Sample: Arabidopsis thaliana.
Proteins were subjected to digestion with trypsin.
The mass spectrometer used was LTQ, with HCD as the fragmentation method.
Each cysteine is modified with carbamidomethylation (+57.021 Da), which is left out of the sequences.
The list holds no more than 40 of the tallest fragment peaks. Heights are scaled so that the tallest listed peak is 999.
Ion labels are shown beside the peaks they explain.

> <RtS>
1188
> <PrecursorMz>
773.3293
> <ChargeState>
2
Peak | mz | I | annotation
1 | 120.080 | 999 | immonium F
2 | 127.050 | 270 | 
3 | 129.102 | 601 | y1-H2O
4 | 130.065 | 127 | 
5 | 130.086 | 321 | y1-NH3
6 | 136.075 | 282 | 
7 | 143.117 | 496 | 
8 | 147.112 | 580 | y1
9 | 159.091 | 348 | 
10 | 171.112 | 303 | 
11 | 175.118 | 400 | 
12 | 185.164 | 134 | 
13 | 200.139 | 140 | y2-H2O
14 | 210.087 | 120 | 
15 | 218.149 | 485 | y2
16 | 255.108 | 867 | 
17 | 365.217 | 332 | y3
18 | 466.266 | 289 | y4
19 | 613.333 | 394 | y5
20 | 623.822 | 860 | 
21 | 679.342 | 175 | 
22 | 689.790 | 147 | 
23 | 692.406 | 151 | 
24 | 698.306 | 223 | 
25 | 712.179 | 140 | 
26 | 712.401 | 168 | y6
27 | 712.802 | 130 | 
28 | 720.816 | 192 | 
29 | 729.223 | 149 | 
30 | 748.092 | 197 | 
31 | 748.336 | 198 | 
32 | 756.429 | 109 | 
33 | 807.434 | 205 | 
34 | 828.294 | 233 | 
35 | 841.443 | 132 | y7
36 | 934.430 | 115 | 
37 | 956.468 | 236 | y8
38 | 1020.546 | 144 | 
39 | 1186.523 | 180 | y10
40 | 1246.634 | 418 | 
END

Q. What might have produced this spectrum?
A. NNMDDDEVFTFAK (confidence 99%)

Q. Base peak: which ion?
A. The peak at m/z 120.080 belongs to immonium F, i.e. the immonium ion of phenylalanine.

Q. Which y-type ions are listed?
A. y1, y2, y3, y4, y5, y6, y7, y8 and y10.

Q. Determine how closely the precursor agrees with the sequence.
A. Computed m/z 773.3299, giving -0.8 ppm error.

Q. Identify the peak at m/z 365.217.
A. m/z 365.217 is identified as y3, representing the last 3 residues (FAK), charge 1+.